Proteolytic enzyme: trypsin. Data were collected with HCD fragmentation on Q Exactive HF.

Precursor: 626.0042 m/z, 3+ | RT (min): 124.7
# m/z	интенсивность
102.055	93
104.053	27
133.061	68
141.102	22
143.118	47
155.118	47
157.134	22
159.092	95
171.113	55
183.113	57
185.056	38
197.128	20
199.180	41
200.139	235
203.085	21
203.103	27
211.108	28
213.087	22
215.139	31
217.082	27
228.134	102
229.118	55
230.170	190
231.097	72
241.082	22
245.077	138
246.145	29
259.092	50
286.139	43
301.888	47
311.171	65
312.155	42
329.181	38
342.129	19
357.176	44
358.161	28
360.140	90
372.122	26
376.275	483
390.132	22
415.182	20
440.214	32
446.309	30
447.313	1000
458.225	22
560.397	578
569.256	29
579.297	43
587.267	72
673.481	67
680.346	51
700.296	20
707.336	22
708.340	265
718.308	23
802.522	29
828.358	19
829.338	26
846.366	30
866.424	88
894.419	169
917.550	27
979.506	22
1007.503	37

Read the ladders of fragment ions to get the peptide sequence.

The uncharged mass of the precursor at m/z 626.0042 (3+) is 1874.991 Da.

The y series goes from the C-terminus, and its starting value is water plus a proton (19.018):
y1 376.275: +357.257 = K(+229.16)
y2 447.313: +71.038 = A
y3 560.397: +113.084 = L/I
y4 673.481: +113.084 = L/I
y5 802.522: +129.041 = E
y6 917.550: +115.028 = D
From the last y ion up to MH+: 958.45 = an unread stretch

b ions read from the N-terminal end; the starting point is a proton (1.007):
b2 228.134: +227.127 = a mass that would fit A + R, or L/I + N, or Q + V
b3 329.181: +101.047 = T
b4 458.225: +129.044 = E
b5 587.267: +129.042 = E
b6 718.308: +131.041 = M
b(n) 846.366: +128.058 = a mass that would fit Q, or A + G

The complement of y 917.550 lies 113.09 from b 846.366: L/I

Putting the steps together: (227.127 Da)TEEM(128.058 Da)LDELLAK[TMT6plex]. This is not a full sequence. L is written for L/I.

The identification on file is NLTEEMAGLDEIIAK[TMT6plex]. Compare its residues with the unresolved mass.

227.127: NL, 227.127 by calculation
128.058: AG, 128.059 by calculation
Peptide mass: 1874.986 Da (calculated).

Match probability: 99%
Fragment annotation: 376.275: y1 +K[TMT6plex], 447.313: y2 +A, 560.397: y3 +I, 673.481: y4 +I, 802.522: y5 +E, 917.550: y6 +D, 228.134: b2 +NL, 329.181: b3 +T, 458.225: b4 +E, 587.267: b5 +E, 718.308: b6 +M, 846.366: b8 +AG, 211.108: b2-NH3, 311.171: b3-H2O, 312.155: b3-NH3, 440.214: b4-H2O, 569.256: b5-H2O, 700.296: b6-H2O, 828.358: b8-H2O, 829.338: b8-NH3, 200.139: a2, 143.118: internal GL-CO, 171.113: internal GL, 197.128: internal LT-H2O, 203.085: internal MA, 203.103: internal TE-CO, 213.087: internal TE-H2O, 215.139: internal LT, 217.082: internal DE-CO, 229.118: internal LD, 231.097: internal TE, 241.082: internal EE-H2O, 245.077: internal DE, 259.092: internal EE, 286.139: internal GLD, 342.129: internal TEE-H2O, 357.176: internal AGLD, 358.161: internal LDE, 360.140: internal TEE, 372.122: internal EEM-H2O, 390.132: internal EEM, 415.182: internal GLDE, 102.055: E immonium, 104.053: M immonium, 230.170: tag ion